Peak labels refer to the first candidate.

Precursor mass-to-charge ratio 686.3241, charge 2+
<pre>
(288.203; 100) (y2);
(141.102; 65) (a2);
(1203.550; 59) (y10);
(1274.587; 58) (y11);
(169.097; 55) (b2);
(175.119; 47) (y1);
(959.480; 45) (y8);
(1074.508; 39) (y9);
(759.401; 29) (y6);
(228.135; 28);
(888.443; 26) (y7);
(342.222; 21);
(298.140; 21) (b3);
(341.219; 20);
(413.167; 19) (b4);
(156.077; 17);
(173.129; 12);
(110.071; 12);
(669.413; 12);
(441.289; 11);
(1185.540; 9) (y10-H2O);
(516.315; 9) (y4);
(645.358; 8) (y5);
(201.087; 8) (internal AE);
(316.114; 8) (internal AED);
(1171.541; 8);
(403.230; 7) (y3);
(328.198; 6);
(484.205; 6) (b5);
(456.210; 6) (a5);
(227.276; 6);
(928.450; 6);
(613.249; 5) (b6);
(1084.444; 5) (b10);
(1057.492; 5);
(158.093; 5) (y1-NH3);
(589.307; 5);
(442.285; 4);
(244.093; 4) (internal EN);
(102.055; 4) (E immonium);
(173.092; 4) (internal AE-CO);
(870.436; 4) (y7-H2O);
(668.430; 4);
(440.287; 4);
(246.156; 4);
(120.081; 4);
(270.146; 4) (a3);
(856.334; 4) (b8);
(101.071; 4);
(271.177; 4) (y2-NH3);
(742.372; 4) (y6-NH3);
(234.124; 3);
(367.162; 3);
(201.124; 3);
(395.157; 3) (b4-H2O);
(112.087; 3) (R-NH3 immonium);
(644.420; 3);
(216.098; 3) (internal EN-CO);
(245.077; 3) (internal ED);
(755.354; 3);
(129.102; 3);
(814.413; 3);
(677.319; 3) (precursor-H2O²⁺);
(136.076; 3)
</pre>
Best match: PAEDAENELDIR [99%]
Monoisotopic mass: 1370.6314 Da | Error: +1.6 ppm | Intensity explained: 76% | Bonds covered: 11 of 11 | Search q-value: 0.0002 | Order not shown by the fragments: none

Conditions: For digestion, trypsin was used. Precursor fragmentation: HCD.